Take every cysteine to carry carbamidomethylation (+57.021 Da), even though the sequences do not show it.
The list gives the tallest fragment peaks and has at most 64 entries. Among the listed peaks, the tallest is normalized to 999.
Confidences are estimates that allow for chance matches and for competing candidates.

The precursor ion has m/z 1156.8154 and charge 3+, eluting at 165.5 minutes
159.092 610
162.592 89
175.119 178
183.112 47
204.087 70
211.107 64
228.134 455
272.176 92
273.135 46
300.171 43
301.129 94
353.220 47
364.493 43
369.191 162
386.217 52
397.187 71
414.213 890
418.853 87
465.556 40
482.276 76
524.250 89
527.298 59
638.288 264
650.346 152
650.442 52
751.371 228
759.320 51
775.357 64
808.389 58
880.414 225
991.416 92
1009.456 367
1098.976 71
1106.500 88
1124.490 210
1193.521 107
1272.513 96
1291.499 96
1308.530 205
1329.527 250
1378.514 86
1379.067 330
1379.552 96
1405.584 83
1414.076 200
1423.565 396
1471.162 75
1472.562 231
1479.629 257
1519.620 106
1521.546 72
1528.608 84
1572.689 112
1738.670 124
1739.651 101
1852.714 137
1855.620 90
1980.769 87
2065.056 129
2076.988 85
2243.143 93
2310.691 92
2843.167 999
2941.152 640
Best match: LNWLSVDFNNWKDWEDDS(+79.97)DEELNSFDR, probability 0.99
Mods: phosphorylation on S18 | Monoisotopic mass: 3467.4256 Da | Precursor mass error: -0.3 ppm | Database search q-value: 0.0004 | Protein match: Prostaglandin E synthase 3 (LOC113065460, A0A6P6M9D2) | Position in protein: 96-122 | Observed mass: 3467.424 Da
Peak identities: 159.092 imm W, 175.119 y1, 211.107 b2-17, 228.134 b2, 272.176 int WL-28, 273.135 int NW-28, 300.171 int WL, 301.129 int NW, 386.217 a3, 397.187 b3-17, 414.213 b3, 524.250 y4, 527.298 b4, 638.288 y5, 751.371 y6, 808.389 b13-17^2, 880.414 y7, 991.416 y16-98^2, 1009.456 y8, 1124.490 y9, 1308.530 y11-98, 1329.527 y21-98^2, 1378.514 y21^2, 1379.067 y22-98^2, 1423.565 y12-98, 1521.546 y12, 1738.670 y14-98

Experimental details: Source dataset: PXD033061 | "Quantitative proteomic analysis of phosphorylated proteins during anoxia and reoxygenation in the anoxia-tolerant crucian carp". The sample analysed here came from Carassius carassius. The sample: material: brain; extract: phosphopeptides (TiO2 enrichment). The peptides result from digestion with trypsin. The mass spectrometer used for acquisition was Q Exactive.